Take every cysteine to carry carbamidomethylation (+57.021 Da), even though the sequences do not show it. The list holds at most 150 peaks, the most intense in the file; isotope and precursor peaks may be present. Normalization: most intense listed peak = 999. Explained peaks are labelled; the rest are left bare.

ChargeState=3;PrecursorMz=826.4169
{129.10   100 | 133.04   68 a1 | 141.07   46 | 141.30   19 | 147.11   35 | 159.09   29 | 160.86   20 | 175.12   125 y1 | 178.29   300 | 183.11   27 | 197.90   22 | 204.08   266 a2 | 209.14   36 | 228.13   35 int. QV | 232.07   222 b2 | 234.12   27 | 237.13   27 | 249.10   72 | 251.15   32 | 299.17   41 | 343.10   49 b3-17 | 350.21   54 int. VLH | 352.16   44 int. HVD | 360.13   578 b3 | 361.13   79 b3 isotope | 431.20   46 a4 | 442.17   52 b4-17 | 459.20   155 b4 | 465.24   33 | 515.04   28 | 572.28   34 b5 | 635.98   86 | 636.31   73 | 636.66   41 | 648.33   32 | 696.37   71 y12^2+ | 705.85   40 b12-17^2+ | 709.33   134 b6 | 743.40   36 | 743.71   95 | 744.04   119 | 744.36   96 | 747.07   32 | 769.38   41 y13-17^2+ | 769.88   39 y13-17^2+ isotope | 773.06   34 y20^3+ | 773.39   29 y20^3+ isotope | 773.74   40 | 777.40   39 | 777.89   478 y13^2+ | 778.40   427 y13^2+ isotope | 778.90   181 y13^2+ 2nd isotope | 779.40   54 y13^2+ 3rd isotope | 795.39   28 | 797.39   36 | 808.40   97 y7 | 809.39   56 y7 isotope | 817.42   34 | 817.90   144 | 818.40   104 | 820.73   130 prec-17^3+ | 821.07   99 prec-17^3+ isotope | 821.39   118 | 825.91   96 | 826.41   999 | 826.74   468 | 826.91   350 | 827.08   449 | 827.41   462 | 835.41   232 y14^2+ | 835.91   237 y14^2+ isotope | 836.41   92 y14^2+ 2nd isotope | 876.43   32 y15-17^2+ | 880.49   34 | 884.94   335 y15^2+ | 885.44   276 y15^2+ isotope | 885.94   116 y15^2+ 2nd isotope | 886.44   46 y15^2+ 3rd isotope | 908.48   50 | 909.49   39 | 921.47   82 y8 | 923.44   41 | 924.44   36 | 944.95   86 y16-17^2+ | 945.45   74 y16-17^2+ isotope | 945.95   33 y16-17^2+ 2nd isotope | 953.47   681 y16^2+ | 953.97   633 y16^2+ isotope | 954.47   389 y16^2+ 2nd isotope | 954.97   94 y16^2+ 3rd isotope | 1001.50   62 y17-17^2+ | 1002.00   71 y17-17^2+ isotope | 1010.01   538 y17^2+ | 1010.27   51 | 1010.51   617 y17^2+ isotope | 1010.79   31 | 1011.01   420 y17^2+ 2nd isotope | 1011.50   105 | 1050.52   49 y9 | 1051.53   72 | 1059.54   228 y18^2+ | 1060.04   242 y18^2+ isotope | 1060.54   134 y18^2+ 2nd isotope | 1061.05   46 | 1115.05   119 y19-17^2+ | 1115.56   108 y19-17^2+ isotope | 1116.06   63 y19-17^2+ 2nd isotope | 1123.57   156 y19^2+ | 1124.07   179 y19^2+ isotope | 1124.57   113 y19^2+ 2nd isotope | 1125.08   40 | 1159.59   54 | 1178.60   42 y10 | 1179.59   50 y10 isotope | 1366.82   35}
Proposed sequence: CAQVLHVDYGRKELVSCSSLR, secure, 99%
Precursor error: -1.1 ppm; Matched intensity: 65%; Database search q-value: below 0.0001; Source protein: Tudor domain-containing protein 6 (Tdrd6, P61407); Precursor neutral mass: 2476.229 Da

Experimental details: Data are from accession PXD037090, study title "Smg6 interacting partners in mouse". The sample was sourced from Mus musculus. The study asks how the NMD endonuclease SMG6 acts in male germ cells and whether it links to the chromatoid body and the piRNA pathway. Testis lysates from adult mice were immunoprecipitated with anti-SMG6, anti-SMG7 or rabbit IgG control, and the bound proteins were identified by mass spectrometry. Conditions of this sample: material: chromatoid body from testis; genotype: control (Smg6 floxed, Ngn3-Cre negative); extract: DDX4 immunoprecipitation (chromatoid body isolation). Enzyme used for proteolysis: trypsin. Instrument and fragmentation method: LTQ Orbitrap Elite, HCD.